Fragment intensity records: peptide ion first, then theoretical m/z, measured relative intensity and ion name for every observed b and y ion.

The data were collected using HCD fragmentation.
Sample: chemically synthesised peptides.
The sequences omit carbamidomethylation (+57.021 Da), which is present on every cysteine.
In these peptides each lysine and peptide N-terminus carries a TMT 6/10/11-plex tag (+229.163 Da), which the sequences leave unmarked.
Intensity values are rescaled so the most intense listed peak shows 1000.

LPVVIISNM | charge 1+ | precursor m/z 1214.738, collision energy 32
264.101 [10] y2
343.254 [660] b1
351.133 [20] y3
440.307 [80] b2
464.217 [10] y4
539.375 [420] b3
577.301 [10] y5
638.444 [960] b4
751.528 [1000] b5
864.612 [540] b6
872.491 [80] y8
951.644 [200] b7
1065.687 [90] b8

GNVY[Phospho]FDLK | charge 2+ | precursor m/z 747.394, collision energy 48
287.192 [460] b1
376.276 [640] y1
401.235 [1000] b2
489.360 [600] y2
500.303 [470] b3
604.387 [100] y3
743.333 [110] b4
751.455 [80] y4
890.401 [30] b5
1005.428 [100] b6

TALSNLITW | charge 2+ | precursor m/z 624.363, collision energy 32
205.097 [270] y1
306.145 [450] y2
331.218 [20] b1
402.255 [60] b2
515.339 [130] b3
602.371 [110] b4
716.414 [850] b5
829.498 [1000] b6
942.582 [440] b7
1043.630 [80] b8

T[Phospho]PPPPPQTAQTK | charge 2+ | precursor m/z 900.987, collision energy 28
376.276 [20] y1
411.184 [1000] b1
477.323 [20] y2
550.319 [20] y8^2+
598.845 [110] y9^2+
605.382 [10] y3
647.372 [60] y10^2+
676.419 [10] y4
695.898 [210] y11^2+
777.467 [10] y5
1002.578 [30] y7
1099.631 [40] y8
1196.684 [200] y9
1293.736 [100] y10
1390.789 [420] y11

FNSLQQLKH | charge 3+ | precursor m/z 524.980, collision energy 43
156.077 [700] y1
257.171 [20] y2^2+
313.713 [10] y3^2+
377.239 [230] b1
491.282 [510] b2
513.335 [330] y2
578.314 [1000] b3
626.419 [130] y3
691.398 [380] b4
709.432 [40] b8^2+
754.477 [60] y4
819.456 [200] b5
882.536 [20] y5
947.515 [80] b6
1060.599 [30] b7

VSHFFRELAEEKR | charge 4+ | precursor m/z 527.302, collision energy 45
175.119 [1000] y1
266.692 [730] y2^2+
277.168 [390] b3^2+
329.239 [390] b1
331.213 [220] y3^2+
350.703 [150] b4^2+
378.208 [40] b7^3+
415.903 [20] b8^3+
416.271 [760] b2
424.237 [40] b5^2+
431.253 [80] y5^2+
487.795 [190] y6^2+
502.287 [70] b6^2+
532.377 [80] y2
552.317 [200] y7^2+
553.330 [600] b3
566.809 [90] b7^2+
593.323 [90] y12^3+
623.351 [80] b8^2+
644.696 [50] b12^3+
658.869 [70] b9^2+
661.419 [20] y3
700.398 [80] b4
703.901 [30] y9^2+
723.391 [90] b10^2+
787.912 [50] b11^2+
847.466 [30] b5
861.499 [30] y5
889.481 [60] y12^2+

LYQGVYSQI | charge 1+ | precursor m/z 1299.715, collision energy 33
260.160 [30] y2
343.254 [590] b1
347.193 [40] y3
506.318 [560] b2
510.256 [30] y4
634.376 [670] b3
691.398 [840] b4
790.466 [1000] b5
953.529 [560] b6
1040.561 [290] b7
1168.620 [190] b8

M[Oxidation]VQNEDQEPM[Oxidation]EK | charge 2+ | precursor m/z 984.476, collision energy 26
376.276 [420] y1
377.206 [260] b1
476.274 [170] b2
505.318 [80] y2
604.333 [180] b3
718.376 [80] b4
749.406 [1000] y4
796.377 [40] y11^2+
847.418 [170] b5
878.449 [160] y5
962.445 [680] b6
1006.508 [550] y6
1090.504 [160] b7
1121.535 [170] y7
1219.546 [690] b8
1250.577 [100] y8
1364.620 [170] y9
1492.679 [120] y10
1591.747 [140] y11
1592.677 [140] b11

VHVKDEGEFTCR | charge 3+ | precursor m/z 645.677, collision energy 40
175.119 [1000] y1
329.239 [580] b1
335.150 [110] y2
461.816 [90] b4^2+
466.298 [460] b2
519.329 [310] b5^2+
565.366 [130] b3
583.266 [200] y4
612.361 [90] b7^2+
676.882 [320] b8^2+
685.832 [130] y9^2+
735.366 [160] y10^2+
769.330 [310] y6
803.896 [240] y11^2+
880.956 [70] b11^2+
898.372 [500] y7
1013.399 [170] y8

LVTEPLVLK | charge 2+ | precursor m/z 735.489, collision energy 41
343.254 [1000] b1
376.276 [560] y1
442.323 [540] b2
489.360 [460] y2
543.370 [320] b3
588.428 [230] y3
672.413 [440] b4
701.512 [50] y4
769.466 [100] b5
798.565 [440] y5
882.550 [150] b6
927.608 [50] y6
981.618 [80] b7
1028.655 [70] y7
1094.702 [30] b8
1127.724 [50] y8

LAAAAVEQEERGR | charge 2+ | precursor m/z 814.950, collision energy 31
175.119 [656] y1
232.140 [459] y2
343.254 [869] b1
388.242 [1000] y3
414.291 [574] b2
485.328 [639] b3
517.284 [672] y4
556.366 [443] b4
627.403 [410] b5
643.826 [197] y12^2+
699.383 [279] b11^2+
726.471 [377] b6
727.894 [492] b12^2+
774.385 [705] y6
855.514 [853] b7
903.428 [197] y7
1002.496 [377] y8
1112.615 [492] b9
1144.571 [246] y10
1241.657 [295] b10
1286.645 [197] y12